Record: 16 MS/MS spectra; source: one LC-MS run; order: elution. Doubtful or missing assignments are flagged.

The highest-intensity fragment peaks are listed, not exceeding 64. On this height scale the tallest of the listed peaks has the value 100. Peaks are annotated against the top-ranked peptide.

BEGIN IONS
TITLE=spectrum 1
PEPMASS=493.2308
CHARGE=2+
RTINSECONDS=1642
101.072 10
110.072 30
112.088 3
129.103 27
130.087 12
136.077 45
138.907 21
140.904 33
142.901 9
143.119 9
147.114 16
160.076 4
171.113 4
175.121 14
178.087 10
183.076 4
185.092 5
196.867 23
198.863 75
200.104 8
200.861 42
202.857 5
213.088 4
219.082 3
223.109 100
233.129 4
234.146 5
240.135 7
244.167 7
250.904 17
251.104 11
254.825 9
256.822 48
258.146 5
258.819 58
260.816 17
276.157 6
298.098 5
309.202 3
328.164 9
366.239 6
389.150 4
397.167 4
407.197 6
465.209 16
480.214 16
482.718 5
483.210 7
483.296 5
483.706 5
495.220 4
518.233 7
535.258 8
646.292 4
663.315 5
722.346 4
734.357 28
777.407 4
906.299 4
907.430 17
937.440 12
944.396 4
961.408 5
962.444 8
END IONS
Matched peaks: 147.114 [y1 +K] | 276.157 [y2 +E] | 407.197 [y3 +M] | 535.258 [y4 +Q] | 663.315 [y5 +Q] | 734.357 [y6 +A] | 251.104 [b2 +SY] | 129.103 [y1-H2O] | 130.087 [y1-NH3] | 258.146 [y2-H2O] | 518.233 [y4-NH3] | 646.292 [y5-NH3] | 223.109 [a2] | 328.164 [internal AQQ] | 389.150 [internal QME] | 101.072 [Q immonium] | 136.077 [Y immonium]
Likeliest peptide: SYAQQMEK as its M+1 isotope, 95%
PTMs: none
Share of listed intensity explained: 33%
Protein: Uncharacterized protein (CAALFM_C112250CA, Q5A3N2)
Position in protein: 165-172
Organism: Candida albicans
Neutral mass: 984.447 Da (M+1 peak)

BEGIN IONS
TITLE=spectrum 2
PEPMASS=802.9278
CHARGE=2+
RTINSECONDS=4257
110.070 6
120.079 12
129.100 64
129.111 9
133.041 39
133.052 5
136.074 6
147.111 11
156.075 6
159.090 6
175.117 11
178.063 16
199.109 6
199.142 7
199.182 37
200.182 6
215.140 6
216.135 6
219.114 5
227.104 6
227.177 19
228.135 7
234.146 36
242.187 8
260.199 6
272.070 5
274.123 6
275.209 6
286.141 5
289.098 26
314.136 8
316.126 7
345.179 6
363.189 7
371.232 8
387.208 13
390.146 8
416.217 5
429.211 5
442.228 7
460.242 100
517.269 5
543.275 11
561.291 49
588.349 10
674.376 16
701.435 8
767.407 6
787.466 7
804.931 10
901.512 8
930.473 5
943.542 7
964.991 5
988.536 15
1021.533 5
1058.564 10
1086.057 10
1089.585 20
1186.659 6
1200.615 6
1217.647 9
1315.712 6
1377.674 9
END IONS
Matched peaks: 234.146 [y2 +SK] | 363.189 [y3 +E] | 460.242 [y4 +P] | 561.291 [y5 +T] | 674.376 [y6 +I] | 787.466 [y7 +L] | 901.512 [y8 +N] | 988.536 [y9 +S] | 1089.585 [y10 +T] | 1217.647 [y11 +Q] | 1377.674 [y12 +C[+57.0215]] | 227.177 [b2 +LL] | 387.208 [b3 +C[+57.0215]] | 930.473 [b8] | 216.135 [y2-H2O] | 345.179 [y3-H2O] | 442.228 [y4-H2O] | 543.275 [y5-H2O] | 1200.615 [y11-NH3] | 199.182 [a2] | 199.109 [internal TP] | 215.140 [internal IT] | 227.104 [internal PE] | 228.135 [internal NL] | 274.123 [internal LC[+57.0215]] | 289.098 [internal C[+57.0215]Q] | 314.136 [internal PES] | 390.146 [internal C[+57.0215]QT] | 416.217 [internal TSNL]
Likeliest peptide: LLC[+57.0215]QTSNLITPESK as its M+1 isotope, 99%
PTMs: carbamidomethylation on C3
Share of listed intensity explained: 57%
Protein: Nucleoporin (CAALFM_CR00230WA, A0A1D8PRM4)
Position in protein: 1408-1421
Organism: Candida albicans
Neutral mass: 1603.841 Da (M+1 peak)

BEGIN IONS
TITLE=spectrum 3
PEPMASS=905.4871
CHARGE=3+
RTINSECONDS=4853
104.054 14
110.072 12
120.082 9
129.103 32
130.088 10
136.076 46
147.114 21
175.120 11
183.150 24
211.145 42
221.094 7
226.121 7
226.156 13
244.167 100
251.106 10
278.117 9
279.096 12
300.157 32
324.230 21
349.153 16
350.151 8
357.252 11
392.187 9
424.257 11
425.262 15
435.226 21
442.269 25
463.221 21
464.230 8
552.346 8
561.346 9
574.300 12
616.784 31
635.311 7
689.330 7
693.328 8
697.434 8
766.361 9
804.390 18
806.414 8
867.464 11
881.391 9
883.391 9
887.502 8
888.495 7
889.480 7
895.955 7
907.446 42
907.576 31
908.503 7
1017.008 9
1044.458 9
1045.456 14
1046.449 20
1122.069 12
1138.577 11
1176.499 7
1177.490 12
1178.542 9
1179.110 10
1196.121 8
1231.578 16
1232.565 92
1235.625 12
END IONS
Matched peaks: 147.114 [y1 +K] | 244.167 [y2 +P] | 357.252 [y3 +L] | 442.269 [y8(2+)] | 1138.577 [y21(2+)] | 211.145 [b2 +LP] | 324.230 [b3 +I] | 552.346 [b5 +IN[+0.9840]] | 1122.069 [b21(2+)] | 129.103 [y1-H2O] | 130.088 [y1-NH3] | 226.156 [y2-H2O] | 183.150 [a2] | 110.072 [H immonium]
Likeliest peptide: LPIIN[+0.9840]GHNKPGDKDNSQGQLDILPK as its M+2 isotope, 70% or LPIINGHN[+0.9840]KPGDKDNSQGQLDILPK as its M+2 isotope, 5%
Neutral mass: 2713.439 Da (M+2 peak)

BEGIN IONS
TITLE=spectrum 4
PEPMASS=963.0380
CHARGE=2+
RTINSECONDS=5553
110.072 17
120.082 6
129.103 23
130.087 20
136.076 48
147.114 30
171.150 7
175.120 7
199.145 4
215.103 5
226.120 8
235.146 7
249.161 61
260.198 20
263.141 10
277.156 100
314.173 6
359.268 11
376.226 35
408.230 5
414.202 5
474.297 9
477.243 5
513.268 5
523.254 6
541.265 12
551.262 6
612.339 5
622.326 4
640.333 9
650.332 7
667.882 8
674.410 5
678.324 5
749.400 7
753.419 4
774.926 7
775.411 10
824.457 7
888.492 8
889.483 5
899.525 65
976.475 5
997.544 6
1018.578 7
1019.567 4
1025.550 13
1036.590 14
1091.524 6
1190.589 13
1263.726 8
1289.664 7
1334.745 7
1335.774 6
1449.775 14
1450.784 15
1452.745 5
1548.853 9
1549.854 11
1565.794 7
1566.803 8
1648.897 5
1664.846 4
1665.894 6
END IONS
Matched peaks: 147.114 [y1 +K] | 260.198 [y2 +I] | 359.268 [y3 +V] | 474.297 [y4 +D] | 674.410 [y6 +TV] | 899.525 [y8 +PQ] | 1036.590 [y9 +H] | 1263.726 [y11 +NL] | 1334.745 [y12 +A] | 667.882 [y12(2+)] | 1449.775 [y13 +D] | 1548.853 [y14 +V] | 774.926 [y14(2+)] | 824.457 [y15(2+) +V] | 277.156 [b2 +IY] | 376.226 [b3 +V] | 775.411 [b7] | 888.492 [b8 +L] | 1025.550 [b9 +H] | 513.268 [b9(2+)] | 1450.784 [b13] | 1565.794 [b14 +D] | 1664.846 [b15 +V] | 889.483 [b16(2+) +I] | 129.103 [y1-H2O] | 130.087 [y1-NH3] | 1018.578 [y9-H2O] | 1019.567 [y9-NH3] | 249.161 [a2] | 171.150 [internal VV-CO] | 199.145 [internal VV] | 215.103 [internal VD] | 226.120 [internal PQ] | 235.146 [internal YV-CO] | 263.141 [internal YV] | 314.173 [internal VVD] | 414.202 [internal DANL] | 541.265 [internal PQTVD] | 640.333 [internal PQTVDV] | 110.072 [H immonium] | 136.076 [Y immonium] | 1549.854 [y14 M+1] | 1566.803 [b14 M+1]
Likeliest peptide: IYVVDANLHPQTVDVIK as its M+1 isotope, 99%
PTMs: none
Share of listed intensity explained: 85%
Protein: Glycine cleavage system P protein (GCV2, A0A1D8PE97)
Position in protein: 200-216
Organism: Candida albicans
Neutral mass: 1924.061 Da (M+1 peak)

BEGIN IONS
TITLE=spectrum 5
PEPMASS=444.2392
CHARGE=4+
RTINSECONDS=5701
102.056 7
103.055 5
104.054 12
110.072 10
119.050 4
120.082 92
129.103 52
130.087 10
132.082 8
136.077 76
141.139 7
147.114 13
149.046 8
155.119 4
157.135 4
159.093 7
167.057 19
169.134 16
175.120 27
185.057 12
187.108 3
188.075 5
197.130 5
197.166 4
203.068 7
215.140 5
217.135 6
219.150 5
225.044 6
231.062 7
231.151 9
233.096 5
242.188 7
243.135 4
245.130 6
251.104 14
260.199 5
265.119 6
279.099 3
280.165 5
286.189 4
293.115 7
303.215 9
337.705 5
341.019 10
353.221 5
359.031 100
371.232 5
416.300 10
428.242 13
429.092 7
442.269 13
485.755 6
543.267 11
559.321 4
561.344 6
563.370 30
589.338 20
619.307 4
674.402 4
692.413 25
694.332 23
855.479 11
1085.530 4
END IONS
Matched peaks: 175.120 [y1 +R] | 303.215 [y2 +K] | 416.300 [y3 +L] | 563.370 [y4 +F] | 692.413 [y5 +E] | 855.479 [y6 +Y] | 428.242 [y6(2+)] | 485.755 [y7(2+) +D] | 1085.530 [y8 +D] | 543.267 [y8(2+)] | 242.188 [b2 +KL] | 371.232 [b3 +E] | 442.269 [b4 +A] | 589.338 [b5 +F] | 286.189 [y2-NH3] | 674.402 [y5-H2O] | 337.705 [y5-H2O(2+)] | 353.221 [b3-H2O] | 561.344 [a5] | 203.068 [internal DD-CO] | 215.140 [internal LE-CO] | 231.062 [internal DD] | 243.135 [internal LE] | 251.104 [internal DY-CO] | 265.119 [internal YE-CO] | 279.099 [internal DY] | 293.115 [internal YE] | 102.056 [E immonium] | 120.082 [F immonium] | 136.077 [Y immonium]
Likeliest peptide: KLEAFVDDYEFLKR as its M+1 isotope, 99%
PTMs: none
Share of listed intensity explained: 52%
Protein: Alpha-1,4 glucan phosphorylase (GPH1, A0A1D8PQQ3)
Position in protein: 571-584
Organism: Candida albicans
Neutral mass: 1772.928 Da (M+1 peak)

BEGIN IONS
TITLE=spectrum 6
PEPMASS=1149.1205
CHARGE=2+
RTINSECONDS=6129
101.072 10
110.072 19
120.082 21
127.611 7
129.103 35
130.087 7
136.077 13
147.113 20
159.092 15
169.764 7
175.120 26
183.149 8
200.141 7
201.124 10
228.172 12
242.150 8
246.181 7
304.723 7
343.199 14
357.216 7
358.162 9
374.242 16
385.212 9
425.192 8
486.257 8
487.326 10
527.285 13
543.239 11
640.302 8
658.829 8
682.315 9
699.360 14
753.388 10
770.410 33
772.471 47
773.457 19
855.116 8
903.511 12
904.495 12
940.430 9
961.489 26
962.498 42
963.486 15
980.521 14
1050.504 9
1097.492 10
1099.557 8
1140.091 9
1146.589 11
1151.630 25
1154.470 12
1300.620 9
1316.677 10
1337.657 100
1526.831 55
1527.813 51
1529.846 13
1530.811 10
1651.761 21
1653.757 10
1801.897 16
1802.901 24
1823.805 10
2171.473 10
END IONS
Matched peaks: 147.113 [y1 +K] | 246.181 [y2 +V] | 374.242 [y3 +Q] | 487.326 [y4 +I] | 772.471 [y7 +PST] | 903.511 [y8 +M] | 1146.589 [y10 +NE] | 1316.677 [y12 +GL] | 1526.831 [y14 +PL] | 228.172 [b2 +VK] | 343.199 [b3 +D] | 699.360 [b6 +LEN] | 770.410 [b7 +A] | 129.103 [y1-H2O] | 130.087 [y1-NH3] | 357.216 [y3-NH3] | 753.388 [b7-NH3] | 1140.091 [prec-NH3(2+)] | 358.162 [internal DLE] | 486.257 [internal KDLE] | 527.285 [internal PSTIQ] | 101.072 [Q immonium]
Likeliest peptide: VKDLENAPLGLNEMPSTIQVK as its M+1 isotope, 99%
PTMs: none
Share of listed intensity explained: 35%
Protein: Protein-serine/threonine kinase (PDK2, A0A1D8PTU9)
Position in protein: 62-82
Organism: Candida albicans
Neutral mass: 2296.226 Da (M+1 peak)

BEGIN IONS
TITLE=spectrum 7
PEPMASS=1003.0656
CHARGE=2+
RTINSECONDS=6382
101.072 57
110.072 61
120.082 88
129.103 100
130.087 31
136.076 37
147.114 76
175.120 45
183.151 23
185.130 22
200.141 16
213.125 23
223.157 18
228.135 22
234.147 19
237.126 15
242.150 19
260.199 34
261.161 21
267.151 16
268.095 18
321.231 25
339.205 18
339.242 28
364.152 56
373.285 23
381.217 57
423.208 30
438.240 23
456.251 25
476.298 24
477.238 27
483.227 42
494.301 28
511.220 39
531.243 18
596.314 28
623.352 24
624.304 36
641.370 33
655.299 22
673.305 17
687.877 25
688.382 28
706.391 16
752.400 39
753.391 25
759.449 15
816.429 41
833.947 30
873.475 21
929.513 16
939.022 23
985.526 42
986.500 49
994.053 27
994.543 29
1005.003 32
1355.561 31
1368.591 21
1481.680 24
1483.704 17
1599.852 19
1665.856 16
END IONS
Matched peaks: 147.114 [y1 +K] | 260.199 [y2 +L] | 373.285 [y3 +L] | 339.242 [b3 +KPI] | 476.298 [b4 +H] | 623.352 [b11(2+)] | 687.877 [b12(2+) +E] | 752.400 [b13(2+) +E] | 816.429 [b14(2+) +Q] | 929.513 [b16(2+) +LL] | 129.103 [y1-H2O] | 130.087 [y1-NH3] | 321.231 [b3-H2O] | 994.053 [prec-NH3(2+)] | 456.251 [internal LQDV] | 101.072 [Q immonium] | 110.072 [H immonium] | 688.382 [b12(2+) M+1]
Likeliest peptide: KPIHLQDVSNLEEQLLK as its M+1 isotope, 95%
PTMs: none
Share of listed intensity explained: 35%
Protein: GPI ethanolamine phosphate transferase 1 (MCD4, Q5A3M6)
Position in protein: 301-317
Organism: Candida albicans
Neutral mass: 2004.117 Da (M+1 peak)

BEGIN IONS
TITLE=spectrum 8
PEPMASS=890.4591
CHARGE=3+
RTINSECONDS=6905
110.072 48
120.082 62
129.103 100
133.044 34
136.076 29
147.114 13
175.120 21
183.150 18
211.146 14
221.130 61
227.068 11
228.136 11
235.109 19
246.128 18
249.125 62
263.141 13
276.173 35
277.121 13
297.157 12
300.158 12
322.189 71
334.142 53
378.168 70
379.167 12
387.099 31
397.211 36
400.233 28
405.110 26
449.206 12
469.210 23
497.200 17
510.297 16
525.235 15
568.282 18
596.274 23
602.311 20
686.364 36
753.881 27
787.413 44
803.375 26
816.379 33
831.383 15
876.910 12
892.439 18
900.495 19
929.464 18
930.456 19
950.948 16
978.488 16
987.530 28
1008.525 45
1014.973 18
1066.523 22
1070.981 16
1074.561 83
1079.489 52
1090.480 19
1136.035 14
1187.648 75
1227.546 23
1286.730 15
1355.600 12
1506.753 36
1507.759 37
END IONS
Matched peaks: 175.120 [y1 +R] | 322.189 [y2 +F] | 816.379 [y6] | 929.464 [y7 +I] | 1066.523 [y8 +H] | 1506.753 [y12] | 753.881 [y12(2+)] | 1008.525 [y17(2+)] | 249.125 [b2 +TF] | 378.168 [b3 +E] | 525.235 [b4 +F] | 221.130 [a2] | 300.158 [internal LGE] | 397.211 [internal PLGE] | 510.297 [internal PLGEI] | 110.072 [H immonium] | 120.082 [F immonium] | 1507.759 [y12 M+1]
Likeliest peptide: TFEFKPLGEIPETLHIHNQDFR as its M+1 isotope, 90%
PTMs: none
Share of listed intensity explained: 37%
Protein: Uncharacterized protein (CAALFM_C109520CA, Q5APE9)
Position in protein: 299-320
Organism: Candida albicans
Neutral mass: 2668.355 Da (M+1 peak)

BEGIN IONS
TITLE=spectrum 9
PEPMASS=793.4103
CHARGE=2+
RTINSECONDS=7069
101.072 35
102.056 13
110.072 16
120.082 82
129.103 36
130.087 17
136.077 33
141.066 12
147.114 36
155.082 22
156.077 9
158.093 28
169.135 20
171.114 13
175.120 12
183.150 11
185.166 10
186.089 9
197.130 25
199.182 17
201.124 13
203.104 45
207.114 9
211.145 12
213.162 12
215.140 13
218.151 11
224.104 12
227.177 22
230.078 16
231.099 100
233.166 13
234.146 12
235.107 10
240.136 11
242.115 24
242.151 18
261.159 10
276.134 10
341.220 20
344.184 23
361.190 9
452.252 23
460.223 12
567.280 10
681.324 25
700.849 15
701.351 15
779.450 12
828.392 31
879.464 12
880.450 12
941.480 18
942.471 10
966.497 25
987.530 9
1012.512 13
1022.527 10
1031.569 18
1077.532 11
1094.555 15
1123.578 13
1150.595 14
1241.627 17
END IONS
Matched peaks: 147.114 [y1 +K] | 234.146 [y2 +S] | 879.464 [y7] | 966.497 [y8 +S] | 1094.555 [y9 +Q] | 1241.627 [y10 +F] | 231.099 [b2 +TE] | 344.184 [b3 +I] | 129.103 [y1-H2O] | 130.087 [y1-NH3] | 1077.532 [y9-NH3] | 203.104 [a2] | 101.072 [Q immonium] | 102.056 [E immonium] | 120.082 [F immonium]
Likeliest peptide: TEIFQSFEQQLSK as its M+1 isotope, 90%
PTMs: none
Share of listed intensity explained: 39%
Protein: ATP-dependent RNA helicase SUV3, mitochondrial (SUV3, Q59TB2)
Position in protein: 104-116
Organism: Candida albicans
Neutral mass: 1584.806 Da (M+1 peak)

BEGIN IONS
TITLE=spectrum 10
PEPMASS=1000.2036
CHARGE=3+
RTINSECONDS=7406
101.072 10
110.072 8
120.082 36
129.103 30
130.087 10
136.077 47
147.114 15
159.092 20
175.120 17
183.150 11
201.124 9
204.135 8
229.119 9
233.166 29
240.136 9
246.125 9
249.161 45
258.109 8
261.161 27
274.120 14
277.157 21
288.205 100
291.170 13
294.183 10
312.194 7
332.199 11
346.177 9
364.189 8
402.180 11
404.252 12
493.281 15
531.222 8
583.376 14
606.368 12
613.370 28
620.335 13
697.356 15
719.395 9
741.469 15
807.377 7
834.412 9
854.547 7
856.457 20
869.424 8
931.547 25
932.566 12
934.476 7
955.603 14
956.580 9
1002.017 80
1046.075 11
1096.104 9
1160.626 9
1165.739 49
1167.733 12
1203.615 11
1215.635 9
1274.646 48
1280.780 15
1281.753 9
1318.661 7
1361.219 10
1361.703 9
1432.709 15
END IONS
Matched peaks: 175.120 [y1 +R] | 288.205 [y2 +I] | 613.370 [y5 +PID] | 741.469 [y6 +K] | 854.547 [y7 +I] | 955.603 [y8 +T] | 1165.739 [y10 +PI] | 583.376 [y10(2+)] | 1280.780 [y11 +D] | 931.547 [y16(2+)] | 1096.104 [y19(2+) +VN[+0.9840]D] | 1160.626 [y20(2+) +E] | 1361.219 [y23(2+) +SWQ] | 277.157 [b2 +YI] | 364.189 [b3 +S] | 807.377 [b6 +WQE] | 346.177 [b3-H2O] | 249.161 [a2] | 201.124 [internal IS] | 229.119 [internal EV] | 246.125 [internal SW-CO] | 258.109 [internal QE] | 274.120 [internal SW] | 294.183 [internal PIT-H2O] | 312.194 [internal PIT] | 402.180 [internal SWQ] | 531.222 [internal SWQE] | 697.356 [internal PENKLD] | 101.072 [Q immonium] | 136.077 [Y immonium] | 159.092 [W immonium]
Likeliest peptide: YISWQEVN[+0.9840]DPENKLDPITIKPIDIR as its M+1 isotope, 55% or YISWQEVNDPENKLDPITIKPIDIR as its M+2 isotope, 35%
Protein: Cation-transporting ATPase (CAALFM_C202490CA, A0A1D8PGL4)
Position in protein: 966-990
Organism: Candida albicans
Neutral mass: 2997.589 Da (M+1 peak)

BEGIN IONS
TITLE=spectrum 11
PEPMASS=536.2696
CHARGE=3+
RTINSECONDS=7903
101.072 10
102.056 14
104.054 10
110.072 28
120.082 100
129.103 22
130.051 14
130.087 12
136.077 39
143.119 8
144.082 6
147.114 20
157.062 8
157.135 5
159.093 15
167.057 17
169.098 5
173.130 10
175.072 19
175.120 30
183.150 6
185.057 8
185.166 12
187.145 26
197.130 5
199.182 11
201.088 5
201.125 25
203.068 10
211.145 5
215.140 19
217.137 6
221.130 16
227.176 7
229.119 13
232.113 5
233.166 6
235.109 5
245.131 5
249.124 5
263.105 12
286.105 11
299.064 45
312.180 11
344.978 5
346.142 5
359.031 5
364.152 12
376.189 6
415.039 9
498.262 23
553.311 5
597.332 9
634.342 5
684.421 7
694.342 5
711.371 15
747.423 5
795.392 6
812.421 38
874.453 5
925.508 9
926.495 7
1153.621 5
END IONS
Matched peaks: 175.120 [y1 +R] | 312.180 [y2 +H] | 498.262 [y3 +W] | 597.332 [y4 +V] | 711.371 [y5 +N] | 812.421 [y6 +T] | 925.508 [y7 +I] | 1153.621 [y9 +DL] | 203.068 [b2 +DS] | 694.342 [y5-NH3] | 795.392 [y6-NH3] | 185.057 [b2-H2O] | 286.105 [b3-H2O] | 175.072 [a2] | 346.142 [internal TFD-H2O] | 364.152 [internal TFD] | 376.189 [internal FDL] | 110.072 [H immonium] | 120.082 [F immonium] | 159.093 [W immonium]
Likeliest peptide: DSTFDLITNVWHR as its M+3 isotope, 90%
PTMs: none
Share of listed intensity explained: 43%
Protein: VASt domain-containing protein (CAALFM_C107440WA, A0A1D8PE20)
Position in protein: 562-574
Organism: Candida albicans
Neutral mass: 1605.787 Da (M+3 peak)

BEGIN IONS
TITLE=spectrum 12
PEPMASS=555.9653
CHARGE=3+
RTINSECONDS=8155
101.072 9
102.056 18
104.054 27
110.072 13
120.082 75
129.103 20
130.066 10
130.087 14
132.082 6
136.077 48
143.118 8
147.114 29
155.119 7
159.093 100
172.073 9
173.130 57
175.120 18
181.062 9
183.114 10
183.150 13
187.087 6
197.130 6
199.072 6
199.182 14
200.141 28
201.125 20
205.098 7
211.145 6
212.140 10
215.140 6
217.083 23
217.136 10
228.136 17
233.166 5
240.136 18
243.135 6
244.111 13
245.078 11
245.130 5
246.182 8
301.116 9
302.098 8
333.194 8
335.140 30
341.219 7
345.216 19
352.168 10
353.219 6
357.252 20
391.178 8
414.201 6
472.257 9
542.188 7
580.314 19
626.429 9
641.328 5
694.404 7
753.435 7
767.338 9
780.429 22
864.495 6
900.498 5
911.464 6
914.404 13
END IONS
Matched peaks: 147.114 [y1 +K] | 246.182 [y2 +V] | 580.314 [y5 +GNY] | 780.429 [y7 +SL] | 911.464 [y8 +M] | 228.136 [b2 +NL] | 341.219 [b3 +L] | 641.328 [b6 +NGE] | 129.103 [y1-H2O] | 130.087 [y1-NH3] | 200.141 [a2] | 301.116 [internal NGE] | 414.201 [internal LNGE] | 102.056 [E immonium] | 104.054 [M immonium] | 136.077 [Y immonium]
Likeliest peptide: NLLNGEIMSLGNYVK as its M+1 isotope, 99%
PTMs: none
Share of listed intensity explained: 29%
Protein: SAM complex subunit (SAM50, A0A1D8PKC1)
Position in protein: 92-106
Organism: Candida albicans
Neutral mass: 1664.874 Da (M+1 peak)

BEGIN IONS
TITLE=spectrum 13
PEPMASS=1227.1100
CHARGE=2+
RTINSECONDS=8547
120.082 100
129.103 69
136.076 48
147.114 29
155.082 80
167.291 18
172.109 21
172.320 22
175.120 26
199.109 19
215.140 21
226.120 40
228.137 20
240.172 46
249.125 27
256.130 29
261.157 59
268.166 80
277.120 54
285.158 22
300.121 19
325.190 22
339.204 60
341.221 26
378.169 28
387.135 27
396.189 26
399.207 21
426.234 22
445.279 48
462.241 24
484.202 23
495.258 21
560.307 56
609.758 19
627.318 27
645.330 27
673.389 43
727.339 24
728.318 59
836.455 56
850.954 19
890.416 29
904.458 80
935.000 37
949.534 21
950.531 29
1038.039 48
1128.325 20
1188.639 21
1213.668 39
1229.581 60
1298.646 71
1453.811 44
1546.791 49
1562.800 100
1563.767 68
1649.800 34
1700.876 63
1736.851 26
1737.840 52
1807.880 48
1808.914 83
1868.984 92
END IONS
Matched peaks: 147.114 [y1 +K] | 261.157 [y2 +N] | 445.279 [y4 +AL] | 560.307 [y5 +D] | 673.389 [y6 +I] | 836.455 [y7 +Y] | 949.534 [y8 +L] | 1562.800 [y13] | 1649.800 [y14 +S] | 1736.851 [y15 +S] | 1807.880 [y16 +A] | 904.458 [y16(2+)] | 1038.039 [y19(2+) +PGI] | 277.120 [b2 +FE] | 378.169 [b3 +T] | 645.330 [b6 +PGI] | 890.416 [b9 +ASS] | 129.103 [y1-H2O] | 627.318 [b6-H2O] | 249.125 [a2] | 256.130 [internal TPG] | 268.166 [internal PGI] | 339.204 [internal PGIA] | 341.221 [internal VQL] | 387.135 [internal PEC[+57.0215]] | 426.234 [internal PGIAS] | 120.082 [F immonium] | 136.076 [Y immonium] | 950.531 [y8 M+1]
Likeliest peptide: FETPGIASSPEC[+57.0215]VQLYIDALNK as its M+1 isotope, 99%
PTMs: carbamidomethylation on C12
Share of listed intensity explained: 50%
Protein: I-AAA protease (YME1, A0A1D8PME0)
Position in protein: 98-119
Organism: Candida albicans
Neutral mass: 2452.205 Da (M+1 peak)

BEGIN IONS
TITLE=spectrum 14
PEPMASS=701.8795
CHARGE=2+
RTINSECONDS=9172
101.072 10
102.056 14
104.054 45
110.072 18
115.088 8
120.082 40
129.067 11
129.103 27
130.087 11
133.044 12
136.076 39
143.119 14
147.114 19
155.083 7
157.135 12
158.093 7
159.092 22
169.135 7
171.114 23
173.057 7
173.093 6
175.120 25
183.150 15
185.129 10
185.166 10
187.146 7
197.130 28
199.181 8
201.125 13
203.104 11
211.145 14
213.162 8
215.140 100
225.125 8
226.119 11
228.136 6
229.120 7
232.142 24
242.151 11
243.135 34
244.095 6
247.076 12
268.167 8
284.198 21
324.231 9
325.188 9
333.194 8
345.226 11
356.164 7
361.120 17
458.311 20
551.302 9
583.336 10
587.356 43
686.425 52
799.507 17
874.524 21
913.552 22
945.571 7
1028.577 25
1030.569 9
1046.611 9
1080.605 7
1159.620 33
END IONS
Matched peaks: 175.120 [y1 +R] | 232.142 [y2 +G] | 345.226 [y3 +L] | 458.311 [y4 +L] | 587.356 [y5 +E] | 686.425 [y6 +V] | 799.507 [y7 +L] | 913.552 [y8 +N] | 1028.577 [y9 +D] | 1159.620 [y10 +M] | 243.135 [b2 +EI] | 158.093 [y1-NH3] | 225.125 [b2-H2O] | 356.164 [b3-H2O] | 102.056 [a1] | 215.140 [a2] | 143.119 [internal LG-CO] | 171.114 [internal LG] | 185.166 [internal LV-CO] | 201.125 [internal VE-CO] | 213.162 [internal LV] | 228.136 [internal NL] | 229.120 [internal VE] | 247.076 [internal MD] | 284.198 [internal LLG] | 361.120 [internal MDN] | 104.054 [M immonium]
Likeliest peptide: EIMDNLVELLGR as its M+1 isotope, 99%
PTMs: none
Share of listed intensity explained: 56%
Protein: Metalloendopeptidase (PRD1, Q5A2A7)
Position in protein: 678-689
Organism: Candida albicans
Neutral mass: 1401.744 Da (M+1 peak)

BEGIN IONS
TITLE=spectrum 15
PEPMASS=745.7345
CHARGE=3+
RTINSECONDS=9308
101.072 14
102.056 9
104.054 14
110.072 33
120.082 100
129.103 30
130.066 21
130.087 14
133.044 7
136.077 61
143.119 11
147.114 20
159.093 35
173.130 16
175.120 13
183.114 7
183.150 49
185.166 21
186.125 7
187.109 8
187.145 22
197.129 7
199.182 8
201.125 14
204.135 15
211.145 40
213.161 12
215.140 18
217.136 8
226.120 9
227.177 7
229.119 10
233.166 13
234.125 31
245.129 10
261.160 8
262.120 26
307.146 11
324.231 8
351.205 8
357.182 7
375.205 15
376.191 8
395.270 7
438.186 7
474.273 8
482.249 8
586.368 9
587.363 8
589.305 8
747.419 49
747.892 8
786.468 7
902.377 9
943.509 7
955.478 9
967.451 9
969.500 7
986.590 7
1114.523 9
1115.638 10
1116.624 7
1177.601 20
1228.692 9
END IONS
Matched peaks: 147.114 [y1 +K] | 204.135 [y2 +G] | 351.205 [y3 +F] | 482.249 [y4 +M] | 967.451 [y8] | 1177.601 [y10 +PI] | 589.305 [y10(2+)] | 955.478 [y16(2+)] | 211.145 [b2 +IP] | 324.231 [b3 +I] | 129.103 [y1-H2O] | 130.087 [y1-NH3] | 186.125 [y2-H2O] | 187.109 [y2-NH3] | 183.150 [a2] | 199.182 [internal IL-CO] | 217.136 [internal FP-CO] | 227.177 [internal IL] | 245.129 [internal FP] | 395.270 [internal PILA] | 101.072 [Q immonium] | 102.056 [E immonium] | 104.054 [M immonium] | 110.072 [H immonium] | 120.082 [F immonium] | 136.077 [Y immonium]
Likeliest peptide: IPILAYTHFPILQEDMFGK as its M+2 isotope, 90%
PTMs: none
Share of listed intensity explained: 51%
Protein: GDP-Man:Man(3)GlcNAc(2)-PP-Dol alpha-1,2-mannosyltransferase (ALG11, Q59S72)
Position in protein: 240-258
Organism: Candida albicans
Neutral mass: 2234.182 Da (M+2 peak)

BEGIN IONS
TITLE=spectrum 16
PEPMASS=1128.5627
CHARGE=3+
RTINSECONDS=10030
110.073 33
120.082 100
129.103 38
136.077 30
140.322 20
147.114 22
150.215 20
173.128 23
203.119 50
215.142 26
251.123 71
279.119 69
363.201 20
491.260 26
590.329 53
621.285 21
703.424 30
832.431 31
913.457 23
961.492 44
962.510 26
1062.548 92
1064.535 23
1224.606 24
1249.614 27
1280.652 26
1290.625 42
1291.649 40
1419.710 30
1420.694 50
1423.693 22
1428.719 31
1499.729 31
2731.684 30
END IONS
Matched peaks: 363.201 [y3 +STR] | 491.260 [y4 +Q] | 590.329 [y5 +V] | 961.492 [y8 +EEI] | 1062.548 [y9 +T] | 1419.710 [y12 +EEV] | 279.119 [b2 +FM] | 251.123 [a2] | 215.142 [internal IT] | 120.082 [F immonium]
Likeliest peptide: FMITQFNSKPLNENDALEEVTEEIVQSTR as its M+1 isotope, 85%
PTMs: none
Share of listed intensity explained: 43%
Protein: Mitochondrial fusion and transport protein UGO1 (CAALFM_C504170WA, A0A1D8PNW6)
Position in protein: 341-369
Organism: Candida albicans
Neutral mass: 3382.666 Da (M+1 peak)

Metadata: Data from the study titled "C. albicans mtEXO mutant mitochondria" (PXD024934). The sample was sourced from Candida albicans. Sample conditions: material: isolated mitochondria; extract: FASP trypsin digest. The peptides come from proteins digested with trypsin. Spectra from LTQ Orbitrap Elite, fragmentation method HCD.